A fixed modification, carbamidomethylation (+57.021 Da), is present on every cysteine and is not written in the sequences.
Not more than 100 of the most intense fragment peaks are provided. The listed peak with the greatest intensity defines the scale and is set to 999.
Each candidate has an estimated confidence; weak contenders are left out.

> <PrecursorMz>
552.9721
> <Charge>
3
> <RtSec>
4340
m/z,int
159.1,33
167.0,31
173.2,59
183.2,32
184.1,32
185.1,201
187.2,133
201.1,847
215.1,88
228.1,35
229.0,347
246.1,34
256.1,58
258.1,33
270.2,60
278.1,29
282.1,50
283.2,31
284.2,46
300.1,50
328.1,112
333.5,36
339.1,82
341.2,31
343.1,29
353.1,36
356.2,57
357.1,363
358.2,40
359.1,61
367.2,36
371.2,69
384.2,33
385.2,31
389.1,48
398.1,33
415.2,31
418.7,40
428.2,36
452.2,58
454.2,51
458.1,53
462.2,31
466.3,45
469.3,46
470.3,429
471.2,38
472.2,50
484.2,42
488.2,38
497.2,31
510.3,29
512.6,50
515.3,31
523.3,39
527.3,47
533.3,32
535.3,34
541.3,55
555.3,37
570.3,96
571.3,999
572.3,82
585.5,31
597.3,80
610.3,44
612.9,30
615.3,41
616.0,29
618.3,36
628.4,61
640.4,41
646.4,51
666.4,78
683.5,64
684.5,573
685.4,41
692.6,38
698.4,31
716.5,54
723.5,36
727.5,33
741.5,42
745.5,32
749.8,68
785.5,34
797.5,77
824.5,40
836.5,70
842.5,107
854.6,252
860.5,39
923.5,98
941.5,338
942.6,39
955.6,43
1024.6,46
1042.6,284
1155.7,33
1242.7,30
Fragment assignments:
y1: 185.1
y2: 300.1
y3: 357.1
y4: 470.3
y5: 571.3
y6: 684.5
y7: 797.5
y8: 854.6
y9: 941.5
y10: 1042.6
y11: 1155.7
y12: 1242.7
b2: 229.0
b3: 328.1
b4: 415.2
b6: 615.3
b9: 860.5
y3-H2O: 339.1
y4-H2O: 452.2
y6-H2O: 666.4
y9-H2O: 923.5
b6-H2O: 597.3
b7-H2O: 698.4
b9-H2O: 842.5
a2: 201.1
y3 M+1: 358.2
y5 M+1: 572.3
y6 M+1: 685.4
y9 M+1: 942.6
Sequence: DLVSSLTSGLLTIGDR(+10.01) - 0.99
PTMs: a heavy SILAC label on R16; Calculated mass: 1655.8969 Da; Mass error: -1.5 ppm; Backbone bonds with an ion: 14 of 15; Protein: ATP-citrate synthase (ACLY, P53396); Residues: 919-934; Neutral mass: 1655.894 Da

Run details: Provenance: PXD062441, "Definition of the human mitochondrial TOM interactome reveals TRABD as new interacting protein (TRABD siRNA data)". The sample derives from Homo sapiens. Conditions of this sample: strain: HEK293 Flp-In T-REx; material: whole cell lysate; medium: SILAC DMEM high glucose with 10% dialyzed FBS; time: 72 h after siRNA transfection; silac mix: TRABD siRNA versus non-targeting siRNA. The proteins were cleaved with trypsin. Peptides were fragmented with HCD and the spectra were recorded on Orbitrap Ascend. MS2 resolution: low (0.5 m/z tolerance).